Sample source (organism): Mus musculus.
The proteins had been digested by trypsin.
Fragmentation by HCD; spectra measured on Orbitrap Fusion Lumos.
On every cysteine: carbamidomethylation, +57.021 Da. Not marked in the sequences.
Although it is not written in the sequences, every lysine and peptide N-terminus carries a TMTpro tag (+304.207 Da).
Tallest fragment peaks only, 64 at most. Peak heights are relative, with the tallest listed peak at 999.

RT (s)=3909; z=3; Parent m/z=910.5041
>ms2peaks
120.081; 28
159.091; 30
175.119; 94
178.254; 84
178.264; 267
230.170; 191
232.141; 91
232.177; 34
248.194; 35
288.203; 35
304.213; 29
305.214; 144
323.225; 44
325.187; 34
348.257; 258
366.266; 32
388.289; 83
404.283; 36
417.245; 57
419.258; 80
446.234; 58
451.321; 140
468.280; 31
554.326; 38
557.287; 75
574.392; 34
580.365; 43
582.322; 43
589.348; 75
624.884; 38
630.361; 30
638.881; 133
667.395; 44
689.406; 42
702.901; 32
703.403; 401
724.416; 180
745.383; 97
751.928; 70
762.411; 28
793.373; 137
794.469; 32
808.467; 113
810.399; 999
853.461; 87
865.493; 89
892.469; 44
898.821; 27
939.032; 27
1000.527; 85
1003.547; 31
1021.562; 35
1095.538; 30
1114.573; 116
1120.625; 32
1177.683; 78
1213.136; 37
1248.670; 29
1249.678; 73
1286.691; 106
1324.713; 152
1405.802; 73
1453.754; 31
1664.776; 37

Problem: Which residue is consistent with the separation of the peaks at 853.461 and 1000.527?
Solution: A residue mass of 147.068, that of phenylalanine (F), matches the observed gap of 147.066.

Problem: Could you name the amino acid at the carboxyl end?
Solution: K = lysine.

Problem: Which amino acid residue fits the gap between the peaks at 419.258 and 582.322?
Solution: With a residue mass of 163.063, tyrosine (Y) matches the gap of 163.064.

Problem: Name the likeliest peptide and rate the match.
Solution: {"NYYKVEPLNFEGSEK": "almost certain"}

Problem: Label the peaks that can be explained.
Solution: 703.403 = b6++, 724.416 = y4, 1324.713 = y9, 305.214 = intact tag, 451.321 = y1, 638.881 = b5++, 1114.573 = y7, 808.467 = b8++, 745.383 = b3, 865.493 = b9++, 853.461 = y5, 1000.527 = y6, 419.258 = b1, 1177.683 = b4, 589.348 = b4++, 1405.802 = b6, 751.928 = b7++, 667.395 = y3, 580.365 = y2, 582.322 = b2, 554.326 = a2, 325.187 = internal PLN, 1003.547 = b11++, 1453.754 = y10, 120.081 = imm(F), 939.032 = b10++